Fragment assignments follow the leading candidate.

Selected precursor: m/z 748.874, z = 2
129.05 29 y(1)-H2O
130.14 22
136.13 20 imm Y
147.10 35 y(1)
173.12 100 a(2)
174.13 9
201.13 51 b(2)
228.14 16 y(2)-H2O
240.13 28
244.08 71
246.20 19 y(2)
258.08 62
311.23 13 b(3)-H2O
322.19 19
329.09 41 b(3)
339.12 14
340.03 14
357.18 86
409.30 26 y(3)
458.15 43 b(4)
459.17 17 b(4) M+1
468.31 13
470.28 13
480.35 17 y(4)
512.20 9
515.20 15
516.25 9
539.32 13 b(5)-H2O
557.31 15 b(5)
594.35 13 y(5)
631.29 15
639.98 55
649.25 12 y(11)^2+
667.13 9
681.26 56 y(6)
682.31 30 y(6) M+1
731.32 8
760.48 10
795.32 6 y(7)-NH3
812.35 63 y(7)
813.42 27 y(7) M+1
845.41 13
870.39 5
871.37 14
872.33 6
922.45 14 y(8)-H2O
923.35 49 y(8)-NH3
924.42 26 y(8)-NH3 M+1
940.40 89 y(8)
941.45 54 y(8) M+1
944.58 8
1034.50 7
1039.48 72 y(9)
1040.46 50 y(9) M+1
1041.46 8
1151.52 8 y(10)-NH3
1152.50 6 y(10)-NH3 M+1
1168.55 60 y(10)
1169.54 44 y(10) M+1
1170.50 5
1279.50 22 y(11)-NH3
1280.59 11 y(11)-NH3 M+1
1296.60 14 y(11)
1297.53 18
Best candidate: SLQEVQMSNAYVK [confident]
Molecular formula: C64H105N17O22S | Monoisotopic mass: 1495.7341 Da | Explained intensity: 68% | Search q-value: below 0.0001 | Precursor neutral mass: 1495.733 Da

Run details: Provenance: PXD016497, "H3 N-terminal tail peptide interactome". Taxon: Xenopus laevis. Experimental condition: material: egg extract; extract: biotinylated H3.3 N-terminal tail peptide pull-down, streptavidin beads. Proteins were subjected to digestion with trypsin. Measured on Orbitrap Fusion (HCD). Fragment tolerance: 0.5 m/z.